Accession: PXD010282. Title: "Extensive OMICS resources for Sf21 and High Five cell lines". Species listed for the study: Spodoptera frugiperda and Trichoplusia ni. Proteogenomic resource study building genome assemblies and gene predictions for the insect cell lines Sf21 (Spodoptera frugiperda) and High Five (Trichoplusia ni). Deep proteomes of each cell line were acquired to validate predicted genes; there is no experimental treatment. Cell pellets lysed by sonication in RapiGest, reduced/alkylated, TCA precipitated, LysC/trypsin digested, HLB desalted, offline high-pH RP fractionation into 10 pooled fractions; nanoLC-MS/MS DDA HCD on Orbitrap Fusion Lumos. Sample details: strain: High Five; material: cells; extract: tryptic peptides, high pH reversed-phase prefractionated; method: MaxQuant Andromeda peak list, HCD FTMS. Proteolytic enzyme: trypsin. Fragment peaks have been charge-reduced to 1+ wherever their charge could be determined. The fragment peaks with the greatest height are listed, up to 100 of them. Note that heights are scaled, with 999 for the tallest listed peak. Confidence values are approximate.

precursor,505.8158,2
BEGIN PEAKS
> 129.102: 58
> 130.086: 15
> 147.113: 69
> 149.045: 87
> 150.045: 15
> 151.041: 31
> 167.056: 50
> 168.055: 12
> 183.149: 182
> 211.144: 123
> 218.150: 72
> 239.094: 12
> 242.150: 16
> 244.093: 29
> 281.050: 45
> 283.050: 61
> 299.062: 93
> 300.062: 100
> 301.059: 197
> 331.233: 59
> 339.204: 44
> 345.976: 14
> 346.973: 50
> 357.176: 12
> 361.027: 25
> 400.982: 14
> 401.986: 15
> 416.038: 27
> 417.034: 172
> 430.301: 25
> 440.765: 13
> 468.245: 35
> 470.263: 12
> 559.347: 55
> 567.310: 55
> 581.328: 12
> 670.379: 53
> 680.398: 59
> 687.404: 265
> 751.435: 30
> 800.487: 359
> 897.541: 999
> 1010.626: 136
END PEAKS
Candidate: LPLQEVLAK
Confidence in the match: 99%
Mods: none; Elemental formula: C47H83N11O13; Calculated monoisotopic mass: 1009.6172 Da; Precursor error: -0.1 ppm; Share of listed intensity explained: 70%; Backbone bonds with an ion: 8 of 8; Order taken from the database: none
Interpreted peaks:
897.541,y8
800.487,y7
687.404,y6
183.149,a2
1010.626,p
211.144,b2
218.150,y2
147.113,y1
680.398,b6
331.233,y3
129.102,y1-18
559.347,y5
670.379,y6-17
339.204,PLQ internal
468.245,PLQE internal
430.301,y4
242.150,LQ internal
130.086,y1-17
440.765,y8-17^2+
581.328,b5
357.176,QEV internal
470.263,LQEV internal